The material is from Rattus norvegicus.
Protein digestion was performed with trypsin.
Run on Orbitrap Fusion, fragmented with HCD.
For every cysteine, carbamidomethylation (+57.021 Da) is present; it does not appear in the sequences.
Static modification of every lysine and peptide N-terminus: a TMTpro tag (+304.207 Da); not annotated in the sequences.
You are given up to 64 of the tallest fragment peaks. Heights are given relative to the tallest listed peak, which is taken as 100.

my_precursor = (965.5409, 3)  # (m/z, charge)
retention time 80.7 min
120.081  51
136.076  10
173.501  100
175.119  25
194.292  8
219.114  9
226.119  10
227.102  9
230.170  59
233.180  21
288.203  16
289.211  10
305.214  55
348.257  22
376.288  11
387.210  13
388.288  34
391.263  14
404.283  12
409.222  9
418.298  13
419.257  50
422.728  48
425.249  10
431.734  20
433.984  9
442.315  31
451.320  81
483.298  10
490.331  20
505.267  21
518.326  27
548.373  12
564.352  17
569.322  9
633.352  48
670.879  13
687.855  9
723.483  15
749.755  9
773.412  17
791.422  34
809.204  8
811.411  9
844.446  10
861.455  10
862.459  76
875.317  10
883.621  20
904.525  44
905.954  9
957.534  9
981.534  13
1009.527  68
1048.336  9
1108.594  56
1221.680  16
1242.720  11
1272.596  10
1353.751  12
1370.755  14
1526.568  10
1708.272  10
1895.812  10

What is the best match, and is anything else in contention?
1) NVDGTAFVIFGVQDEDKK (99%)

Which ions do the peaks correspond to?
immonium F = 120.081, internal AF = 219.114, intact tag = 305.214, a1 = 391.263, b1 = 419.257, y2 2+ = 442.315, y1 = 451.320, a2 = 490.331, b2 = 518.326, y4 2+ = 564.352, b3 = 633.352, b5-H2O = 773.412, b5 = 791.422, b6-H2O = 844.446, b6 = 862.459, y2 = 883.621, a7 = 981.534, b7 = 1009.527, b8 = 1108.594, b9 = 1221.680, y5 = 1242.720, y6-NH3 = 1353.751